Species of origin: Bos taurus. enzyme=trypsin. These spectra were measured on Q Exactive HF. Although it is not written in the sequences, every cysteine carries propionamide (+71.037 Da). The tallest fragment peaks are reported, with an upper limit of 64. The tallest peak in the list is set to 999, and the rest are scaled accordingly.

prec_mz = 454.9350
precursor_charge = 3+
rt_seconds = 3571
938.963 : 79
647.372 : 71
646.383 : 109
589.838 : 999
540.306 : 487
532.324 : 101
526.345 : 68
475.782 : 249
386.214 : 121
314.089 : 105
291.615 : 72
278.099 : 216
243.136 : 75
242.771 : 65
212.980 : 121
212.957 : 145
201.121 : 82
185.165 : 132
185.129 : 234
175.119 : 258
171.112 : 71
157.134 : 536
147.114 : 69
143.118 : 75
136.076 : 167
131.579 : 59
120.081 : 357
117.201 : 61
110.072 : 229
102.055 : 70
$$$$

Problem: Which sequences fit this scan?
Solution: ALVEYVRPLFR
Probability: 0.99

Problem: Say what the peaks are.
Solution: {"102.06": "Imm-E", "120.08": "Imm-F", "136.08": "Imm-Y", "157.13": "a2", "175.12": "y1", "185.13": "b2", "475.78": "y7^2", "532.32": "y4", "540.31": "y8^2", "589.84": "y9^2", "646.38": "y10^2"}

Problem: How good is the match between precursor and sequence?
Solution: The calculated m/z equals 454.9346; accordingly, the error equals +0.9 ppm.

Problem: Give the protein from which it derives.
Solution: RNA-directed DNA polymerase (EXOC3L2, A0AAA9RVT1), residues 624 to 634.